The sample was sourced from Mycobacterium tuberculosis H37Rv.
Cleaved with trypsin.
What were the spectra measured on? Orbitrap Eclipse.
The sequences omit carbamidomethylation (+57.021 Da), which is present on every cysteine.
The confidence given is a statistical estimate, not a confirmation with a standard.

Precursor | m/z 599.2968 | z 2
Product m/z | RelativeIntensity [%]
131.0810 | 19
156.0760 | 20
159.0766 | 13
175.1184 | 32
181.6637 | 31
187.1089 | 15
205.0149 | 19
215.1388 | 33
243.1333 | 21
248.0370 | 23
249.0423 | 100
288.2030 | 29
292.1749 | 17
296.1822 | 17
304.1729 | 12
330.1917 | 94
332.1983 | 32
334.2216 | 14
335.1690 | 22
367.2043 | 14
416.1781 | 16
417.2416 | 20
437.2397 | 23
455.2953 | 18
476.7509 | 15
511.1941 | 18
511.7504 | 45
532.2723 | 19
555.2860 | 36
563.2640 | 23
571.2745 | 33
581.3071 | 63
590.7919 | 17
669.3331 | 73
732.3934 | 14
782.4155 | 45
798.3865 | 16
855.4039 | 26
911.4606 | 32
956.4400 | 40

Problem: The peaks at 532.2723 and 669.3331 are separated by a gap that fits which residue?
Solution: The observed gap, 137.0608, agrees with the residue mass of histidine (H), 137.0589.

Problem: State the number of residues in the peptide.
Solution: 10 amino acid residues.

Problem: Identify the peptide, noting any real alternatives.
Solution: SAQELHDELR
Probability correct: 99%

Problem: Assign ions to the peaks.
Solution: y5 = 669.3331, y8-NH3++ = 511.7504, y6 = 782.4155, y7 = 911.4606, y1 = 175.1184, y2 = 288.2030, y5++ = 335.1690, y3 = 417.2416, y4 = 532.2723, a2 = 131.0810, b4 = 416.1781, b2 = 159.0766